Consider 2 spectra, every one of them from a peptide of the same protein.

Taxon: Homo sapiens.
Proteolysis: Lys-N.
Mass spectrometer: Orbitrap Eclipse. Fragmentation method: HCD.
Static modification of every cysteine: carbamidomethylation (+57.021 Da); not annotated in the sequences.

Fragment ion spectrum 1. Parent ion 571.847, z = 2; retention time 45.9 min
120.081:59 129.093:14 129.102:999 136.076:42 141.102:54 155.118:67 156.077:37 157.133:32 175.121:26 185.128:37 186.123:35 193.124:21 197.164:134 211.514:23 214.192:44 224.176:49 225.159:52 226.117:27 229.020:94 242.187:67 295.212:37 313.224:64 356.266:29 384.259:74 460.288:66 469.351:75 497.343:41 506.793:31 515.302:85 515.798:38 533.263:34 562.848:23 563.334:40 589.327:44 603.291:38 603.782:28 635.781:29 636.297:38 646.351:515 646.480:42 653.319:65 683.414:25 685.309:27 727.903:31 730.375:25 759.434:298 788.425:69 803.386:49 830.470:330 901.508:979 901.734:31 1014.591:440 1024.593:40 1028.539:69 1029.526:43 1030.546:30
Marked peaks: [(460.29, "y4"), (589.33, "y5 +E"), (646.35, "y6 +G"), (759.43, "y7 +I"), (830.47, "y8 +A"), (901.51, "y9 +A"), (1014.59, "y10 +L"), (242.19, "b2 +KL"), (313.22, "b3 +A"), (384.26, "b4 +A"), (497.34, "b5 +I"), (683.41, "b7 +GE"), (224.18, "b2-H2O"), (225.16, "b2-NH3"), (295.21, "b3-H2O"), (214.19, "a2"), (356.27, "a4"), (469.35, "a5"), (562.85, "precursor-H2O 2+"), (563.33, "precursor-NH3 2+"), (157.13, "int(LA-CO)"), (185.13, "int(LA)")]
Proposed sequence: KLAAIGEATRL (0.99)

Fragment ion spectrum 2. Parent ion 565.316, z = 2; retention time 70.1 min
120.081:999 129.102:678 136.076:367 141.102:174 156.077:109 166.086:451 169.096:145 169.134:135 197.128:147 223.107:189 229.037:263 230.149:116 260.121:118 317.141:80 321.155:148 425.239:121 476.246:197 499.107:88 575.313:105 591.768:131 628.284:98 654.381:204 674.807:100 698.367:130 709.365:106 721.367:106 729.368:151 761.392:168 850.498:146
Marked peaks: [(166.09, "y1 +F"), (223.11, "y2 +G"), (476.25, "y5 +PVG"), (575.31, "y6 +V"), (230.15, "b2 +KT"), (654.38, "b6"), (850.50, "b8 +PV"), (169.13, "int(PV-CO)"), (197.13, "int(PV)"), (425.24, "int(PVEV)"), (120.08, "immonium F")]
Proposed sequence: KTPVEVPVGGF (0.99)

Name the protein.
Plectin (PLEC, Q15149).